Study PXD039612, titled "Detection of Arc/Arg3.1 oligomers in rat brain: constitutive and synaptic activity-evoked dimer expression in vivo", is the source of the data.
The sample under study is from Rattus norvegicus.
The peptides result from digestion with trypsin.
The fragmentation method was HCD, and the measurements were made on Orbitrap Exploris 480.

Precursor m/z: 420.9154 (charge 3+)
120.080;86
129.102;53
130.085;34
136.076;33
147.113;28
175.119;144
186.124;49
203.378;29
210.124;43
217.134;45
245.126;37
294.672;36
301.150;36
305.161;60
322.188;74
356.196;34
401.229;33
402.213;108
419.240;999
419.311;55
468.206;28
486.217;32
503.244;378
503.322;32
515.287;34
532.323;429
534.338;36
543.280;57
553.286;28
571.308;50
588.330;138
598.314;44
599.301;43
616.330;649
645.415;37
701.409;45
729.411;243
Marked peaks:
- y3, 419.240
- b5, 616.330
- y4, 532.323
- b4, 503.244
- b6, 729.411
- y1, 175.119
- a5, 588.330
- y3-NH3, 402.213
- imm(F), 120.080
- y2, 322.188
- y2-NH3, 305.161
- PF-CO internal, 217.134
- b5-H2O, 598.314
- b5-NH3, 599.301
- y3 2+, 210.124
- PF internal, 245.126
- y5, 645.415
- y3-H2O, 401.229
- b4-NH3, 486.217
Ranking:
* [Carbamidomethyl]-TTKDIILPFR (prob. 65%)
* TTK[Carbamidomethyl]DIILPFR (prob. 5%)
* anything else (prob. 30%)